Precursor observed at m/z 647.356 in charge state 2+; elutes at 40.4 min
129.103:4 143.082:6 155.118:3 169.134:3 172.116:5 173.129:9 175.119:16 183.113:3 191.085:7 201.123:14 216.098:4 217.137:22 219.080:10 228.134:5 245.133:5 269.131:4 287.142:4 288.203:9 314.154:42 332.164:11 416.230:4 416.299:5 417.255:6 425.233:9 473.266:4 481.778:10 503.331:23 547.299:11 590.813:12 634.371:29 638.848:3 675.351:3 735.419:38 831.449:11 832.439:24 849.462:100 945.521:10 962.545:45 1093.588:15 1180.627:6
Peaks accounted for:
* 175.119 = y1
* 288.203 = y2
* 416.299 = y3
* 503.331 = y4
* 634.371 = y5
* 735.419 = y6
* 849.462 = y7
* 425.233 = y7^2
* 962.545 = y8
* 481.778 = y8^2
* 1093.588 = y9
* 547.299 = y9^2
* 1180.627 = y10
* 590.813 = y10^2
* 201.123 = b2
* 332.164 = b3
* 831.449 = y7-18
* 832.439 = y7-17
* 416.230 = y7-18^2
* 945.521 = y8-17
* 473.266 = y8-17^2
* 183.113 = b2-18
* 314.154 = b3-18
* 173.129 = a2
* 638.848 = precursor-17^2
* 191.085 = SM-28 internal
* 216.098 = NT internal
* 217.137 = MI-28 internal
* 219.080 = SM internal
* 228.134 = IN internal
* 245.133 = MI internal
Proposed peptide: LSMINTMSKIR (confidence 99%)
Modified residues: none | Elemental formula: C54H100N16O16S2 | Backbone bonds with an ion: 10 of 10 | Protein: Endophilin-A1 (SH3GL2, Q99962) | Taxon: Homo sapiens

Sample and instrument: This one is from Homo sapiens. Proteins were cut into peptides with trypsin. Fragmented using HCD.